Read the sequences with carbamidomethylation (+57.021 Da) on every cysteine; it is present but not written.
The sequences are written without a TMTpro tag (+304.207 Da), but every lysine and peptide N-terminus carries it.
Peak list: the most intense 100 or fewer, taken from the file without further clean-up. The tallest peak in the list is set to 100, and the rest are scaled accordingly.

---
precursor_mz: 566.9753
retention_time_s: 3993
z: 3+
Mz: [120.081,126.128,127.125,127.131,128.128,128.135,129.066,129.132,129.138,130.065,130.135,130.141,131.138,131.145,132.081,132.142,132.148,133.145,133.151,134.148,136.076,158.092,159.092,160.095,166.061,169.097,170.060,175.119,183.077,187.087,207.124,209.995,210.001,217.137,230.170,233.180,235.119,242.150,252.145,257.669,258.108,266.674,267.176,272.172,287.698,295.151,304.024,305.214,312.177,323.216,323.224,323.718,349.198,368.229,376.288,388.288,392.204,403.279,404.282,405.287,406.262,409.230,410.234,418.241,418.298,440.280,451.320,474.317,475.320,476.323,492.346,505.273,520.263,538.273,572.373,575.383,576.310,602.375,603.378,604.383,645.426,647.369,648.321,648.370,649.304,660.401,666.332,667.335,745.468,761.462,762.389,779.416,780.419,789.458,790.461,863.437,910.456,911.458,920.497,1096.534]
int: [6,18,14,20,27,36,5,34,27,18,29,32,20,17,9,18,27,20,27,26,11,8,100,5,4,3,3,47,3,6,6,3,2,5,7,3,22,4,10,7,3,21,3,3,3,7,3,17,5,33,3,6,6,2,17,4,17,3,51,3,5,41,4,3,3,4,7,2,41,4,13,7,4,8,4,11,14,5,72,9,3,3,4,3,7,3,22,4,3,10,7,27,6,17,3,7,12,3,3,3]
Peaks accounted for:
y1 +R 175.12
y2 +H 312.18
y3 +P 409.23
y4 +E 538.27
y5 +Q 666.33
y6 +I 779.42
y7 +M 910.46
y8 +W 1096.53
y10 2+ +AQ 648.32
b1 +V 404.28
b2 +A 475.32
b3 +Q 603.38
b4 +W 789.46
b5 +M 920.50
y1-NH3 158.09
y2-NH3 295.15
y3-NH3 392.20
y4-H2O 520.26
y5-NH3 649.30
y6-NH3 762.39
a1 376.29
a3 575.38
a4 761.46
int. PH-CO 207.12
int. PH 235.12
int. IQ 242.15
int. QE 258.11
imm W 159.09
tag ion 305.21
reporter ion 126.13
reporter ion 127.13
reporter ion 127.13
reporter ion 128.13
reporter ion 128.14
reporter ion 129.13
reporter ion 129.14
reporter ion 130.14
reporter ion 130.14
reporter ion 131.14
reporter ion 131.15
reporter ion 132.14
reporter ion 132.15
reporter ion 133.15
reporter ion 133.15
reporter ion 134.15
imm W iso1 160.10
b1 iso1 405.29
y3 iso1 410.23
b2 iso1 476.32
b3 iso1 604.38
y5 iso1 667.34
y6 iso1 780.42
b4 iso1 790.46
y7 iso1 911.46
Candidate sequences:
1. VAQWMIQEPHR | 99%
Modifications: only the fixed ones | Molecular formula: C70[13C]7H120N20[15N]2O19S | Monoisotopic mass: 1697.8996 Da | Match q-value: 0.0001 | Protein match: Adenosine kinase (Adk, Q64640) | Position in protein: 88-98 | Species: Rattus norvegicus | Order taken from the database: none

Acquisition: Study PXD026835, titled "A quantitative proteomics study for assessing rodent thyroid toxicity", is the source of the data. Organism: Rattus norvegicus. Experimental condition: strain: Wistar (RjHan:WI), male; material: liver; fraction: 2. Proteolysis: trypsin. The spectra come from Q Exactive HF, and fragmentation was by HCD.